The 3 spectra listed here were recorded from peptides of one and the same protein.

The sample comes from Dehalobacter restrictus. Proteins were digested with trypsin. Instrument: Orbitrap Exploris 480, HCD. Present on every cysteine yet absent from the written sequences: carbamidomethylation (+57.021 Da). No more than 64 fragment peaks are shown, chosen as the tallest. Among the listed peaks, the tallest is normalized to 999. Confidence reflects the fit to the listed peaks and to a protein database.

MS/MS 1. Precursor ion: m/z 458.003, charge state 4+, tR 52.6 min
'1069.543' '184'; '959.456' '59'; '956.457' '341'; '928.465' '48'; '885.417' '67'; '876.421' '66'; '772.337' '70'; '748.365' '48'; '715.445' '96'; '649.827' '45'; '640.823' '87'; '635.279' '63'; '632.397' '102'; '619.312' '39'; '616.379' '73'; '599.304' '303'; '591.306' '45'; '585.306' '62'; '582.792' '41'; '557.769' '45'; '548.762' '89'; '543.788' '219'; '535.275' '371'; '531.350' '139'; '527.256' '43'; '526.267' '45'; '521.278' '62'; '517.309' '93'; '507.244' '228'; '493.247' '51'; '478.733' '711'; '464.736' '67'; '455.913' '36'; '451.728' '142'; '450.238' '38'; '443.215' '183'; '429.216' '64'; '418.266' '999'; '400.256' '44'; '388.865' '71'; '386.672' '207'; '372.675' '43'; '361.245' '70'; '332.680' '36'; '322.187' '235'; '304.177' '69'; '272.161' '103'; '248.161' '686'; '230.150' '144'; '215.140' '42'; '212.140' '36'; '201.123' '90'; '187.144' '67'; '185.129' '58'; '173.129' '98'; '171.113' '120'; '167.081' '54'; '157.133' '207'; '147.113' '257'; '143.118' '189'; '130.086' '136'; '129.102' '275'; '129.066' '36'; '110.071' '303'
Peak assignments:
- 147.113: y1 +K
- 248.161: y2 +T
- 361.245: y3 +I
- 418.266: y4 +G
- 531.350: y5 +I
- 632.397: y6 +T
- 185.129: b2 +AL
- 322.187: b3 +H
- 332.680: b6++ +ADR
- 956.457: b8 +YE
- 478.733: b8++
- 1069.543: b9 +I
- 535.275: b9++
- 599.304: b10++ +Q
- 649.827: b11++ +T
- 129.102: y1-H2O
- 130.086: y1-NH3
- 230.150: y2-H2O
- 400.256: y4-H2O
- 201.123: y4-NH3++
- 304.177: b3-H2O
- 526.267: b9-H2O++
- 640.823: b11-H2O++
- 157.133: a2
- 928.465: a8
- 143.118: IG-CO internal
- 171.113: IG internal
- 187.144: TI-CO internal
- 215.140: TI internal
- 272.161: TIG internal
- 110.071: H immonium
Match: ALHADRYEIQTIGITK
Assignment confidence: near certain

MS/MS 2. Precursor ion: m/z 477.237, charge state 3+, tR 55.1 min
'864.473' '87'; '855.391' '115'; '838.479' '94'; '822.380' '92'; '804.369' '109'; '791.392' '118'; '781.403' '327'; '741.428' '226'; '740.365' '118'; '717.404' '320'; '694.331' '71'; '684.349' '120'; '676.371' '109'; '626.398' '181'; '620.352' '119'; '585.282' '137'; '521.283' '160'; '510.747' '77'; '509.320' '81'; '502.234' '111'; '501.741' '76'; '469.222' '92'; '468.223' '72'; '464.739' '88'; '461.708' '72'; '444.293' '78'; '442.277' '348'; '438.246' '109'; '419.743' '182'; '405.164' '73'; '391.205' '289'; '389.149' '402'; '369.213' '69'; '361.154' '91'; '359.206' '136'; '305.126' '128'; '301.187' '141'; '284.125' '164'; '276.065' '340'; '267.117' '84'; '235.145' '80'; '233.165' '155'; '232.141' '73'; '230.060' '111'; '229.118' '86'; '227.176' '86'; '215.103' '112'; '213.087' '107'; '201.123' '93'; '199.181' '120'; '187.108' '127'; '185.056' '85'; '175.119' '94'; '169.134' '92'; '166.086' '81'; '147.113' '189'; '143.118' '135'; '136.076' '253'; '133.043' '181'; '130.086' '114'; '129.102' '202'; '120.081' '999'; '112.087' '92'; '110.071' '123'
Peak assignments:
- 147.113: y1 +K
- 301.187: y3 +GP
- 438.246: y4 +H
- 585.282: y5 +M(ox)
- 684.349: y6 +V
- 781.403: y7 +P
- 391.205: y7++
- 464.739: y8++ +F
- 521.283: y9++ +I
- 276.065: b2 +CD
- 389.149: b3 +I
- 502.234: b4 +I
- 129.102: y1-H2O
- 130.086: y1-NH3
- 620.352: y6-CH4SO
- 717.404: y7-CH4SO
- 359.206: y7-CH4SO++
- 864.473: y8-CH4SO
- 133.043: a1
- 361.154: a3
- 199.181: II-CO internal
- 201.123: DI-CO internal
- 227.176: II internal
- 229.118: DI internal
- 110.071: H immonium
- 120.081: F immonium
Match: CDIIFPVM(ox)HGPK
Assignment confidence: near certain

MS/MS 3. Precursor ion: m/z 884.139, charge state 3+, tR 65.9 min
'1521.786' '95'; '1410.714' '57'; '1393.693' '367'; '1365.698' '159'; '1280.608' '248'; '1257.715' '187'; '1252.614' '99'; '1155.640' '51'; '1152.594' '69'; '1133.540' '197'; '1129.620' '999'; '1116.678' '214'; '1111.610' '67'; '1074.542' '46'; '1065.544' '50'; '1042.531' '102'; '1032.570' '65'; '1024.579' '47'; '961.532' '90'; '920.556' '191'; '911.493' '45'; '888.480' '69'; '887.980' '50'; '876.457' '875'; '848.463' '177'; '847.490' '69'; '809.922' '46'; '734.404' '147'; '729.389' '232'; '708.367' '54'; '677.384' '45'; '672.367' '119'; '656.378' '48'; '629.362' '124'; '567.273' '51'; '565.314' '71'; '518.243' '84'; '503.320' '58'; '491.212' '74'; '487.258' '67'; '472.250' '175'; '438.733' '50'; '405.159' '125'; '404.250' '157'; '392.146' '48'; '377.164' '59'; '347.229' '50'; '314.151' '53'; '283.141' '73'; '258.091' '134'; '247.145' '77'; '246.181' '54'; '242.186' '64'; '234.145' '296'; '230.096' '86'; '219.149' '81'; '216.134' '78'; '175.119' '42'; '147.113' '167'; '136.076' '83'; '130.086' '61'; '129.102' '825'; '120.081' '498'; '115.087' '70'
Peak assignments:
- 147.113: y1 +K
- 234.145: y2 +S
- 347.229: y3 +I
- 404.250: y4 +G
- 503.320: y5 +V
- 677.384: y7 +SS
- 734.404: y8 +G
- 847.490: y9 +L
- 961.532: y10 +N
- 1032.570: y11 +A
- 1129.620: y12 +P
- 565.314: y12++
- 1257.715: y13 +K
- 629.362: y13++
- 887.980: y17++
- 472.250: b4
- 672.367: b6 +SI
- 729.389: b7 +G
- 876.457: b8 +F
- 438.733: b8++
- 487.258: b9++ +P
- 1133.540: b10 +C
- 567.273: b10++
- 1280.608: b11 +F
- 1393.693: b12 +I
- 1521.786: b13 +K
- 809.922: b14++ +P
- 1074.542: b20++
- 1152.594: b22++ +VG
- 129.102: y1-H2O
- 130.086: y1-NH3
- 216.134: y2-H2O
- 1111.610: y12-H2O
- 1065.544: b20-H2O++
- 848.463: a8
- 1252.614: a11
- 1365.698: a12
- 230.096: PC-CO internal
- 242.186: IK internal
- 258.091: PC internal
- 283.141: PAN internal
- 405.159: FPC internal
- 518.243: PCFI internal
- 120.081: F immonium
- 888.480: y17++ 13C
Match: RISDSIGFPCFIKPANLGSSVGISK
Assignment confidence: near certain

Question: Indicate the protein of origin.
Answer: D-alanine--D-alanine ligase (ddl, A0A857DIT1).

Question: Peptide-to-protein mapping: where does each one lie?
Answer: ALHADRYEIQTIGITK (31-46), CDIIFPVMHGPK (98-109), RISDSIGFPCFIKPANLGSSVGISK (175-199).

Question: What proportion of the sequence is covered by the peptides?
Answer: They cover 15% of the protein, 53 of its 364 residues.